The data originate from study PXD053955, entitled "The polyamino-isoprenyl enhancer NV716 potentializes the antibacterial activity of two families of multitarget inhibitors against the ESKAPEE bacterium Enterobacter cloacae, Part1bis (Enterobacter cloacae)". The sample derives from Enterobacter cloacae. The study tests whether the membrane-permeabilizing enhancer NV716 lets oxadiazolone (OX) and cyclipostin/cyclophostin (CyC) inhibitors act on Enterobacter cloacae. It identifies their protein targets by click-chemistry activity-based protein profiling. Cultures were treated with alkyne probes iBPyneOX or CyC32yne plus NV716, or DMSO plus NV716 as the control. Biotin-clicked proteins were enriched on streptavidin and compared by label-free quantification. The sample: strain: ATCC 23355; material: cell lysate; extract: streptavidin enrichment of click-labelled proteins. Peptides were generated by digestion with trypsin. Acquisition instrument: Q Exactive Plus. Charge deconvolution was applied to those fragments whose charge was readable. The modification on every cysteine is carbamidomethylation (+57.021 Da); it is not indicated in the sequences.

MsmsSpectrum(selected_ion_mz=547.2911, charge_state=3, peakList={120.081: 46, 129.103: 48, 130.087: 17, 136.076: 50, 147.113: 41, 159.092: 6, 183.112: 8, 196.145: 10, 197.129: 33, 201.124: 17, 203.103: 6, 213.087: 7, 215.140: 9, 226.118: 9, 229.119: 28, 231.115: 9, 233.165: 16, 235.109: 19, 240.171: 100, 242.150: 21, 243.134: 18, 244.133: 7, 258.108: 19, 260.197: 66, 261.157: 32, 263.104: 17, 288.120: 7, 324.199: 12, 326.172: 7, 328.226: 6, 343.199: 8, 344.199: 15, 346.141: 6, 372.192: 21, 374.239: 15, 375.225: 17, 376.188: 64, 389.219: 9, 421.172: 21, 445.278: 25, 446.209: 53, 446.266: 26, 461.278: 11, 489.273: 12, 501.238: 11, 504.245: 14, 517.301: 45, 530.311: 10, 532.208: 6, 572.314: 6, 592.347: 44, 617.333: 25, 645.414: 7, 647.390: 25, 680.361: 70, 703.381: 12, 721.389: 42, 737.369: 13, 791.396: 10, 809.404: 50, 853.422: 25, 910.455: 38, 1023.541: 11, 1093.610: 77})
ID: IDFIQLTEYAADIK
Match confidence: 0.50
Runners-up: LDFIQLTEYAADIK, 0.50
The I/L forms fit the peaks equally well.
Measured neutral mass: 1638.851 Da
Assigned peaks under the best match: 680.361 is y6 | 260.197 is y2 | 376.188 is b3 | 136.076 is imm(Y) | 809.404 is y7 | 129.103 is y1-H2O | 120.081 is imm(F) | 517.301 is y5 | 147.113 is y1 | 910.455 is y8 | 197.129 is int LT-H2O | 229.119 is b2 | 446.266 is y4 | 617.333 is b5 | 242.150 is int IQ | 421.172 is int YAAD | 235.109 is int YA | 258.108 is int AAD | 130.087 is y1-NH3 | 263.104 is int DF | 201.124 is a2 | 375.225 is y3 | 504.245 is int DFIQ | 489.273 is b4 | 1023.541 is y9 | 461.278 is a4 | 791.396 is y7-H2O | 215.140 is int LT | 389.219 is int FIQ | 343.199 is int QLT